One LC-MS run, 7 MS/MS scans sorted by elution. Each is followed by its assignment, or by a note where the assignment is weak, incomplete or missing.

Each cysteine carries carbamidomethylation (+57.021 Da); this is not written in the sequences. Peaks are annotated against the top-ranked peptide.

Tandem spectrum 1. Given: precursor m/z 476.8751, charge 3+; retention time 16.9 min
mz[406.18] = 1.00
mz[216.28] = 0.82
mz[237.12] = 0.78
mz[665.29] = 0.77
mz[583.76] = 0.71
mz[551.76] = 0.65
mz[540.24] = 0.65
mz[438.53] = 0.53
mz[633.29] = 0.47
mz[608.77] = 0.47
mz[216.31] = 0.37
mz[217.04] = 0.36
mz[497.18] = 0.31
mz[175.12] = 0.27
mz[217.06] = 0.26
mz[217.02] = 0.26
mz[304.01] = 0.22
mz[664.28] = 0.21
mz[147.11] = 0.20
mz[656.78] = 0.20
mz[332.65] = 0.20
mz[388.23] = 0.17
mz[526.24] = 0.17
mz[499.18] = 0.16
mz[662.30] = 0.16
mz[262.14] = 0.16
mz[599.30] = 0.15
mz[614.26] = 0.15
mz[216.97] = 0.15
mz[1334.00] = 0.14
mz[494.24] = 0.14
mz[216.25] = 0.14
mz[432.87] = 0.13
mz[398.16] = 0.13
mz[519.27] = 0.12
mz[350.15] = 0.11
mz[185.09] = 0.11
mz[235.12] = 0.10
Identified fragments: 175.12 y1; 185.09 a2; 350.15 b3; 388.23 y4; 406.18 y10³⁺; 438.53 y11³⁺; 519.27 y5; 540.24 y9²⁺; 608.77 y10²⁺
Peptide: DPHCRDEMAAAR [fairly high]
Order taken from the database: C4-E7

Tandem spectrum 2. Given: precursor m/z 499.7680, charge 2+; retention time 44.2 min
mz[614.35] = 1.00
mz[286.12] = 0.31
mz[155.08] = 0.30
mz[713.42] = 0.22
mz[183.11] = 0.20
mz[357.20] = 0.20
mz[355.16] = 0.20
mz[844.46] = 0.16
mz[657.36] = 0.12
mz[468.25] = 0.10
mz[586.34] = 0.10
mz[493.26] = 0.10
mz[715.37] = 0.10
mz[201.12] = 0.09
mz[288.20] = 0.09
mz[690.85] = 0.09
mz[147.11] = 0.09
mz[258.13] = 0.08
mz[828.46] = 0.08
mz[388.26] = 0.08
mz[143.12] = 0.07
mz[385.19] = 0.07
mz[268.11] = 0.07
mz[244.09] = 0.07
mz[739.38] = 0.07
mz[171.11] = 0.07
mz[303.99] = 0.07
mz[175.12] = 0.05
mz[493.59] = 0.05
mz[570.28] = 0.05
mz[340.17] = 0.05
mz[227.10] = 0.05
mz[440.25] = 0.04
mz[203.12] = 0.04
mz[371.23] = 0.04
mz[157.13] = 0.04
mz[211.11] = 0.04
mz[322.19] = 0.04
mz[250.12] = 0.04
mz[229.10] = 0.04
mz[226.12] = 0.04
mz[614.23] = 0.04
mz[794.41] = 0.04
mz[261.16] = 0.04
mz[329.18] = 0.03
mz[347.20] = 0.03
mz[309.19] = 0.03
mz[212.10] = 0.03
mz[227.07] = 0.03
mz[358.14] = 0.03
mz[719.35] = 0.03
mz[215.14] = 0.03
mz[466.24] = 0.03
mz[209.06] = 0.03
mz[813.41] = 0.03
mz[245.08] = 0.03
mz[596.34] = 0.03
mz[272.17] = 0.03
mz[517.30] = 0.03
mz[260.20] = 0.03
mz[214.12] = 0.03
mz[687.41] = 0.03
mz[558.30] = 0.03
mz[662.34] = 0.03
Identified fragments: -
Peptide: unidentified

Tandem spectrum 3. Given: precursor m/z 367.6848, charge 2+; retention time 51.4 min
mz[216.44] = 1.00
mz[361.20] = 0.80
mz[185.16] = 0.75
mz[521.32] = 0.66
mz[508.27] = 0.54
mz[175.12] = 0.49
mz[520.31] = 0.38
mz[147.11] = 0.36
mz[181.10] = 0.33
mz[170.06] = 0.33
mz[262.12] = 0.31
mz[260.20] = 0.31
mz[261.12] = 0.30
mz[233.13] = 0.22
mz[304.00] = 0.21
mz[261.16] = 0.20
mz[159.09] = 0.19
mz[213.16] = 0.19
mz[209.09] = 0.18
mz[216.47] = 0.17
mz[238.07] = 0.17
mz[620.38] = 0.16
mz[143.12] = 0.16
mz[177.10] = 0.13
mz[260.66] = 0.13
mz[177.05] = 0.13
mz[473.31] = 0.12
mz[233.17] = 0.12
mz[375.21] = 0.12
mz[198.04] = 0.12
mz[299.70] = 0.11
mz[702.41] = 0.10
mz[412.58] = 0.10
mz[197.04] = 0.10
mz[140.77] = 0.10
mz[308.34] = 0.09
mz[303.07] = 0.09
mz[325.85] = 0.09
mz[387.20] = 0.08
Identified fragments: -
Peptide: none found

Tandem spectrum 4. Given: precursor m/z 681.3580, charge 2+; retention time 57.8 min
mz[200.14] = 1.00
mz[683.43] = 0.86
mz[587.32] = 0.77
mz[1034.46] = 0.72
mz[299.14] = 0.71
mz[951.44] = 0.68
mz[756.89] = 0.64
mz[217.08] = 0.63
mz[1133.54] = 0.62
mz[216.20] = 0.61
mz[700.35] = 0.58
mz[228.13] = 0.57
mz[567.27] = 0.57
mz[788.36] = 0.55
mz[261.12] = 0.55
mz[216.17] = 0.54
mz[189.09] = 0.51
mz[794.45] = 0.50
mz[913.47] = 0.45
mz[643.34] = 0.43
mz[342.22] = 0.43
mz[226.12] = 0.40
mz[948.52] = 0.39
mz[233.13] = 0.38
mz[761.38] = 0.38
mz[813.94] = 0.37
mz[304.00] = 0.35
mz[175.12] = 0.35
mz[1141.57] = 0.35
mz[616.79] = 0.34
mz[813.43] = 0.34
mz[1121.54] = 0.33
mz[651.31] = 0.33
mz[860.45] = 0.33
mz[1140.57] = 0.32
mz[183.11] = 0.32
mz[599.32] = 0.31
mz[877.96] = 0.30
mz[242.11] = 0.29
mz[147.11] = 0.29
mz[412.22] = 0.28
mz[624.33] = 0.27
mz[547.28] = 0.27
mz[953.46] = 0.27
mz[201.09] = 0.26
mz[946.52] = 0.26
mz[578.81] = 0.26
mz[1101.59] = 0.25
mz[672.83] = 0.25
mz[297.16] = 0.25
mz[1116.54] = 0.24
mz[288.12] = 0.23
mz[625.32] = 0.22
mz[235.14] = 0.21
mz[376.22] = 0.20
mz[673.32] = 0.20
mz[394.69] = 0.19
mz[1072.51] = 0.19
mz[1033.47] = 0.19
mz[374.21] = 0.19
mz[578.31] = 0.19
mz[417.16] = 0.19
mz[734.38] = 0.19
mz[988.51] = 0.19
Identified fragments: 147.11 y1; 233.13 a2; 261.12 b2; 374.21 b3; 376.22 y3; 547.28 y6; 761.38 y8; 860.45 y9; 988.51 y10; 1101.59 y11
Peptide: PYIQVDVGGGQTK [fairly high]
Order taken from the database: P1-Y2, D6-V7, Q11-T12

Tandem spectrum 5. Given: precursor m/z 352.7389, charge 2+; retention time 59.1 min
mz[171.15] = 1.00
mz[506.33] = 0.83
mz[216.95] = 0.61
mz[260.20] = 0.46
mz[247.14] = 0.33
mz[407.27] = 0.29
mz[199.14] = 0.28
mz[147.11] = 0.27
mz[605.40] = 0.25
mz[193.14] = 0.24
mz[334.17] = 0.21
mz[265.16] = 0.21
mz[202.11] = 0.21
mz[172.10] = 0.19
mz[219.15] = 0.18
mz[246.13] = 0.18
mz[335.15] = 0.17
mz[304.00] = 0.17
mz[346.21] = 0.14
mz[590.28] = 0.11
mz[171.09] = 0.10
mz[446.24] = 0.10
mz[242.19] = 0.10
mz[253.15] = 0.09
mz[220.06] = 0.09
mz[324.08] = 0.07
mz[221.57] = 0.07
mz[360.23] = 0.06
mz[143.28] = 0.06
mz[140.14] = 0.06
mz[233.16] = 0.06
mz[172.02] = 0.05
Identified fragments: -
Peptide: unidentified

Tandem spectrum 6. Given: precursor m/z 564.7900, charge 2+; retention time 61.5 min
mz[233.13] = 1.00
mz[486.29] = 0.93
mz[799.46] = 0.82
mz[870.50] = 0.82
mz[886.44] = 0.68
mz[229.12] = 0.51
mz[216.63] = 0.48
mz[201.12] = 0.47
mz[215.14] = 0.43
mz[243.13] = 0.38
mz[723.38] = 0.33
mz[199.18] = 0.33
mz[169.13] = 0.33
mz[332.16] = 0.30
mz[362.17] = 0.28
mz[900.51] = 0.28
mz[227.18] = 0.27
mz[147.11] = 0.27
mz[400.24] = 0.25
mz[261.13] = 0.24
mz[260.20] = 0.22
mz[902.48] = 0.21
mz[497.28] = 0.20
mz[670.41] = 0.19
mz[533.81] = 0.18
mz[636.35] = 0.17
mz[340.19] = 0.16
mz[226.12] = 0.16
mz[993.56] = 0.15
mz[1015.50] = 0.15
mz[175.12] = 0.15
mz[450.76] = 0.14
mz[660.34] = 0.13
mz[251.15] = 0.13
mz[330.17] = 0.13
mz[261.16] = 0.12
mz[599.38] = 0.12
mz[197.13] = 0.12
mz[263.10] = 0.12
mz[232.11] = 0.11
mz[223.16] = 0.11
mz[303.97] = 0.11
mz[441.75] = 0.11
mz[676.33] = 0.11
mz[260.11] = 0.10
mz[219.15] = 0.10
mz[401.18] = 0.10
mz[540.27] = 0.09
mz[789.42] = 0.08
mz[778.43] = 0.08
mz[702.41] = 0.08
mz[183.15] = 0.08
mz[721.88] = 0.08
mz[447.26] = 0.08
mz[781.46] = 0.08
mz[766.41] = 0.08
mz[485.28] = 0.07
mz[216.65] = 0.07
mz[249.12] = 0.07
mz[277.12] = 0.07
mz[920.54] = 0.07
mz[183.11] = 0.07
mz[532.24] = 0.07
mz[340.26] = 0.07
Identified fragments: 175.12 y1; 215.14 a2; 243.13 b2; 636.35 y5; 723.38 y6; 886.44 y7
Peptide: LEYSSFNIR [fairly high]
Source protein: Acylphosphatase-2 (ACYP2, P07033); Protein positions: 90-98; Order taken from the database: L1-E2, S5-I8
Probably co-isolated: VETPLEEAIK, 2+, precursor 564.81. Ions: 147.11 y1; 229.12 b2; 260.20 y2; 330.17 b3; 702.41 y6; 799.46 y7; 900.51 y8

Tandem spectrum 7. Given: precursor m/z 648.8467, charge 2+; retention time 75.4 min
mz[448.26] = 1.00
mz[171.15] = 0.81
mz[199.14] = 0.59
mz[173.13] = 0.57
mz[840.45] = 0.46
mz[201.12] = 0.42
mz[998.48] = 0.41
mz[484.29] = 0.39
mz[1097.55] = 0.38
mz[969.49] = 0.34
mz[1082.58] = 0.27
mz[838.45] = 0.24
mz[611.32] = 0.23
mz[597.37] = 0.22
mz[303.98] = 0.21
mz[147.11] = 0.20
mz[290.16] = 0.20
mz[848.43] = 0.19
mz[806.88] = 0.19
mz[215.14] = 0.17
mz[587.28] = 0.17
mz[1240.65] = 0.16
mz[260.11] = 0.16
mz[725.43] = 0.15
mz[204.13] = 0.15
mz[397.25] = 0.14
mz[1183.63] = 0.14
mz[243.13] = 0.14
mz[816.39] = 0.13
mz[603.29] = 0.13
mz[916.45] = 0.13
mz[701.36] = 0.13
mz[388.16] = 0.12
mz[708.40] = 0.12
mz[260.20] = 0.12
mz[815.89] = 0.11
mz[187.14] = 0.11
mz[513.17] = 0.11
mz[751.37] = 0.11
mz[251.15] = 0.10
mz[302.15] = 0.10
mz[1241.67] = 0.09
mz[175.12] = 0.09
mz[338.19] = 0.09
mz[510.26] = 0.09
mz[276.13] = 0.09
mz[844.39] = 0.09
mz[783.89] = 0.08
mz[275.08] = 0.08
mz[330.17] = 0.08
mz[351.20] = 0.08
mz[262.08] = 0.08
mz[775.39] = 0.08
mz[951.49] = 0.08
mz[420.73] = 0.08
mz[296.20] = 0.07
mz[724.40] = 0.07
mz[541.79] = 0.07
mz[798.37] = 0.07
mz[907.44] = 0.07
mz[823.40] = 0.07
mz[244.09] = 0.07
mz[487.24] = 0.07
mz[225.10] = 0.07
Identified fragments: 147.11 y1; 171.15 a2; 199.14 b2; 204.13 y2; 302.15 int PFG; 351.20 y3; 388.16 int CNL; 448.26 y4; 487.24 int VCNL; 611.32 y5; 724.40 y6; 838.45 y7; 848.43 b7; 998.48 y8; 1097.55 y9
Peptide: VVVCNLYPFGK with an M+1 precursor [fairly high]
Order taken from the database: none
Probably co-isolated: ISIEM(+15.99)NGTLEDQLSHLK, 3+, precursor 648.66. Ions: 201.12 b2; 260.20 y2; 397.25 y3; 484.29 y4; 597.37 y5; 969.49 y8; 1082.58 y9; 1183.63 y10; 1240.65 y11

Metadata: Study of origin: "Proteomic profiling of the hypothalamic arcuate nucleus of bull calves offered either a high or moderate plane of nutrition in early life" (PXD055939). This one is from Bos taurus. The study asks how a high versus moderate plane of nutrition from 2 to 12 weeks of age affects the proteome of the hypothalamic arcuate nucleus in dairy bull calves, in the context of earlier reproductive development. Arcuate nucleus tissue was collected at 12 weeks of age from calves in both diet groups and analysed by label-free proteomics, alongside miRNA and mRNA sequencing. Tissue homogenised with beads, protein extracted and digested with the PreOmics iST kit; peptides in 3% acetonitrile/0.1% formic acid analysed by label-free nanoLC-MS/MS on an M-Class UPLC coupled to a Q Exactive HF-X; MaxQuant/Andromeda search. Conditions of this sample: material: hypothalamic arcuate nucleus. Proteolytic enzyme: trypsin. Fragmentation: HCD.